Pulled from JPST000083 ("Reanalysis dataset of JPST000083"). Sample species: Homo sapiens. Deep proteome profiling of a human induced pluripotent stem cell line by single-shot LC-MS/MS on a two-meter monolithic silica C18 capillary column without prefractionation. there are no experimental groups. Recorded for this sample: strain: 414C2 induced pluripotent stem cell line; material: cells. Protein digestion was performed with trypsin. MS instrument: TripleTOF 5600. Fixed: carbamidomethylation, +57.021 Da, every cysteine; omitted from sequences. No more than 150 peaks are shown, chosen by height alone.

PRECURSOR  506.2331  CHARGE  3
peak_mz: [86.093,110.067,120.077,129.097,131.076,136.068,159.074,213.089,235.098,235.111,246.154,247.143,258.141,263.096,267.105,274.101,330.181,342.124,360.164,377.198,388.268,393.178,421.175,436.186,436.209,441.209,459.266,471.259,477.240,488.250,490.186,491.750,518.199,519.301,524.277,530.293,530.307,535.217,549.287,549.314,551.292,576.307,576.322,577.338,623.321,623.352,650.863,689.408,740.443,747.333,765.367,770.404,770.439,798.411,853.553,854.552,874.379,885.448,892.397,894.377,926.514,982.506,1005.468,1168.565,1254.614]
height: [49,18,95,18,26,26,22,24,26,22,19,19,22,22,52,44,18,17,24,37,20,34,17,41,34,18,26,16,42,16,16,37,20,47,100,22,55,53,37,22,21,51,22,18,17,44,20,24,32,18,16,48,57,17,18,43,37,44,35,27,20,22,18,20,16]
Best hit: SADFNPDFVFTEK
Estimated confidence: near certain
Mods: none
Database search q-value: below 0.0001
Protein's organism: Homo sapiens
Observed mass: 1515.677 Da
Stretches of unproven order: S1-A2, T11-K13
Fragment matches:
- 159.07: b2
- 258.14: y2-H2O
- 274.10: b3
- 377.20: y3
- 393.18: a4
- 421.18: b4
- 477.24: internal-VFTE
- 491.75: y8²⁺
- 518.20: b5-NH3
- 524.28: y4
- 535.22: b5
- 623.35: y5
- 770.40: y6
- 885.45: y7
- 894.38: b8
- 982.51: y8